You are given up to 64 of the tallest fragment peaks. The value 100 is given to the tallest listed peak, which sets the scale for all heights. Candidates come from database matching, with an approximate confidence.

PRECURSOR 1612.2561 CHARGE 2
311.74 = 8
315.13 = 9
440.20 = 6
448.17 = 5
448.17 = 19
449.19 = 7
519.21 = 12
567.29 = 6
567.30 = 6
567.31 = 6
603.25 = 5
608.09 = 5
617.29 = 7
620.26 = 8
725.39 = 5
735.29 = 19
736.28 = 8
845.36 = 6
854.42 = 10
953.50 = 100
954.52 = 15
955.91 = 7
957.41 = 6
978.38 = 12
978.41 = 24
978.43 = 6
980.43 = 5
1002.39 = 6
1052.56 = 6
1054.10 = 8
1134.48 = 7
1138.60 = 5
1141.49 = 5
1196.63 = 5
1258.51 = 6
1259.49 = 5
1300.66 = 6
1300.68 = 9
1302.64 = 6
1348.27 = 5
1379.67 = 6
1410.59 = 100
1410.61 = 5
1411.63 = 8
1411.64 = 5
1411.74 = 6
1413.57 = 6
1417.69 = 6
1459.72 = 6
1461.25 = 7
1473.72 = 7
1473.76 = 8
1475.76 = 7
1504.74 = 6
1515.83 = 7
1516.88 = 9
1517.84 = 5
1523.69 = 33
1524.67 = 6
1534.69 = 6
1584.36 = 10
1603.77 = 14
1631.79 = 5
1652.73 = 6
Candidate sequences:
  WLGPLTGEVPSYLTGELPGDYGWDTAGLGSD (prob. 90%)
Formula: C147H211N33O49 | Explained intensity: 49% | Cleavages seen: 12 of 30
Marked peaks:
953.50	b9
1410.59	y14
1523.69	y15
978.41	y10
735.29	y8
1603.77	prec-NH3²⁺
854.42	b8
620.26	y7
567.31	b5
1300.66	b12
1524.67	y15 13C
1652.73	y16
1141.49	y11
725.39	b7

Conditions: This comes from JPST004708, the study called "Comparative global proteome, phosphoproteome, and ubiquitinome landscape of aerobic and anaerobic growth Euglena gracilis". The sample derives from Euglena gracilis. Conditions of this sample: strain: NIES-48; material: cells; treatment: aerobic; medium: nitrogen-free modified Cramer-Myers medium pH 3.5; extract: K-epsilon-GG ubiquitin remnant peptide enrichment; method: timsTOF HT, 60 min gradient, DDA. enzyme=trypsin.